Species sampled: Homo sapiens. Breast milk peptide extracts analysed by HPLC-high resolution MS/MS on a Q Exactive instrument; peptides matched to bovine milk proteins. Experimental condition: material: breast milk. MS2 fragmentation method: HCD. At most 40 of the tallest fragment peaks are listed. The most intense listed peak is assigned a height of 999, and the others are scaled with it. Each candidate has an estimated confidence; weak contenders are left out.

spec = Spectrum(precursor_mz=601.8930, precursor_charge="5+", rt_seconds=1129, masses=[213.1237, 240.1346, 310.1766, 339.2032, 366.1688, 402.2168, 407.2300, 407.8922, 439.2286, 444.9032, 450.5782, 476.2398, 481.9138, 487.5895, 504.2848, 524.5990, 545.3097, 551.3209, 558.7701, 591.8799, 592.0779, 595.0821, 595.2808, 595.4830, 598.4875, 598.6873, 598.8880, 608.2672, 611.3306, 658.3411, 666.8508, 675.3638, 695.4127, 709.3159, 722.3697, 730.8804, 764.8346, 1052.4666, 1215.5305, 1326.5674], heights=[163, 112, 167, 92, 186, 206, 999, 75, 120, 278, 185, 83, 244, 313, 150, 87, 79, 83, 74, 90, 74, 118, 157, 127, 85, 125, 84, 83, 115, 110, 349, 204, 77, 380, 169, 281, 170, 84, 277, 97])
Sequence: (pyro)-QKVEKVKHEDQQQGEDEHQDKIYPS (very likely, 90%)
PTMs: cyclisation to pyroglutamate on the N-terminus; Formula: C128H197N37O47; Theoretical neutral mass: 3004.4163 Da; Share of listed intensity explained: 46%; Cleavages seen: 11 of 24; Taxon: Homo sapiens; Precursor neutral mass: 3004.429 Da; Residues the ladder does not order: Q1-K2, E4-V6, K7-E9, G14-D16, E17-Q19, D20-I22, Y23-S25
Assignments: b2 240.1346, b3 339.2032, y3 366.1688, b10(3+) 402.2168, b11(3+) 444.9032, b12(3+) 487.5895, b9(2+) 545.3097, y9(2+) 558.7701, precursor-NH3(5+) 598.4875, precursor-NH3(5+) isotope 598.6873, precursor-NH3(5+) 2nd isotope 598.8880, b11-NH3(2+) 658.3411, b11(2+) 666.8508, b6 695.4127, y12(2+) 709.3159, y6 722.3697, b12(2+) 730.8804, y13-NH3(2+) 764.8346